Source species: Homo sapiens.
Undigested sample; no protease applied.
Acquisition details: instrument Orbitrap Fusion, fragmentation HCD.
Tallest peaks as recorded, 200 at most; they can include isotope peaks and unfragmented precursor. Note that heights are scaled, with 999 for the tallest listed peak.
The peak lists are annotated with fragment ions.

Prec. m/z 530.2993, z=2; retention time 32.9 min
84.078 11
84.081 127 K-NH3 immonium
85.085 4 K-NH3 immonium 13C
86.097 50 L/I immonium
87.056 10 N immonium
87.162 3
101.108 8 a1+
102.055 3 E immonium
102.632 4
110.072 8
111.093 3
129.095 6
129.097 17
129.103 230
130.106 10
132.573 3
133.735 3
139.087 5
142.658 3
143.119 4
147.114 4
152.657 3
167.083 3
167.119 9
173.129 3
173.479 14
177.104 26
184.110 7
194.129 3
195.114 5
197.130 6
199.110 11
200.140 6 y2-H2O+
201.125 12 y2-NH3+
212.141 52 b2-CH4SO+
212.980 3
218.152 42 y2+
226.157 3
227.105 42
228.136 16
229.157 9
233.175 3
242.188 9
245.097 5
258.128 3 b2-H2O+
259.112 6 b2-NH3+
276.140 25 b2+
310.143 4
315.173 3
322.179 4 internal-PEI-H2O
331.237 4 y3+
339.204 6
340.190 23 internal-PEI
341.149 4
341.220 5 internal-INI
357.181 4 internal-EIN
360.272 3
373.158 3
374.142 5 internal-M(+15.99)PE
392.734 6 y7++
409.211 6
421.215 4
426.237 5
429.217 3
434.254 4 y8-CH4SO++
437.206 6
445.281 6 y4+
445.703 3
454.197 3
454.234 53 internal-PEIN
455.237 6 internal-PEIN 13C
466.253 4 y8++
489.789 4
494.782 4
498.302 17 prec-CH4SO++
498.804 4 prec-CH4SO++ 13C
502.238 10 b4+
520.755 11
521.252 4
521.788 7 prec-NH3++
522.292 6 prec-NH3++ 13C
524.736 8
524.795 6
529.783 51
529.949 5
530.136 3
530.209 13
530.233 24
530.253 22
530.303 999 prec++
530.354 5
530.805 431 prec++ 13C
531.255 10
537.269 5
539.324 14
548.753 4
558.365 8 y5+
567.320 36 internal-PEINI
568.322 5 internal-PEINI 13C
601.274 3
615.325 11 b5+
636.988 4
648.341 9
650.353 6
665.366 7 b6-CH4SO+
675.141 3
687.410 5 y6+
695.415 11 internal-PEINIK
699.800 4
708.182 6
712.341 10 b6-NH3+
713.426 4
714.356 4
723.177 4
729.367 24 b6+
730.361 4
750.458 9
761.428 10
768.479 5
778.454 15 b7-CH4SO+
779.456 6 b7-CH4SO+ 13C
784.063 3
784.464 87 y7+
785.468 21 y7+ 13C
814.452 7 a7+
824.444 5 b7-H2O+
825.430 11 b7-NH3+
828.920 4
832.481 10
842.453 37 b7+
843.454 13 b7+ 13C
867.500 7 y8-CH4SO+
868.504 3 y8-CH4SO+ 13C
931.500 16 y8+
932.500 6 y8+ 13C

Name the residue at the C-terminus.
Alanine, A.

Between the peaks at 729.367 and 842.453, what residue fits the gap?
The residue matching the gap of 113.086 is leucine or isoleucine (L/I), residue mass 113.084.

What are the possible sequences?
KM(+15.99)PEINIKA
Confidence: confident

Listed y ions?
y2, y3, y4, y5, y6, y7 and y8.

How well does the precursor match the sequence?
The calculated m/z is 530.2970, so the error is +4.4 ppm.

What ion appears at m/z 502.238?
The ion observed at m/z 502.238 is b4+. It represents the first 4 residues (KMPE), charge 1+.

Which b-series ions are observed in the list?
b2, b4, b5, b6 and b7.